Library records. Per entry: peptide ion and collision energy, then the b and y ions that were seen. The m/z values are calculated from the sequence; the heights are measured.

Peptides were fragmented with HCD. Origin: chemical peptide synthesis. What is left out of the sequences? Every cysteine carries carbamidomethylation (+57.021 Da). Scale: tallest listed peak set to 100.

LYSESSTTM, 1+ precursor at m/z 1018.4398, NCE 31
150.058, 8 [y1]
251.106, 87 [y2]
277.155, 100 [b2]
352.154, 25 [y3]
364.187, 53 [b3]
439.186, 12 [y4]
493.229, 27 [b4]
580.261, 23 [b5]
742.292, 11 [y7]

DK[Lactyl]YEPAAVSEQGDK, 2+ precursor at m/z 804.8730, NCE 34
147.113, 22 [y1]
316.150, 88 [b2]
319.161, 9 [y3]
447.220, 12 [y4]
479.214, 27 [b3]
576.262, 8 [y5]
608.256, 5 [b4]
663.294, 35 [y6]
762.363, 19 [y7]
833.400, 12 [y8]
904.437, 7 [y9]
1001.490, 100 [y10]
1130.532, 22 [y11]
1293.596, 21 [y12]

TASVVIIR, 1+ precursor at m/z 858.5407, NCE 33
175.119, 100 [y1]
260.124, 20 [b3]
288.203, 19 [y2]
359.193, 59 [b4]
401.287, 13 [y3]
458.261, 65 [b5]
571.345, 32 [b6]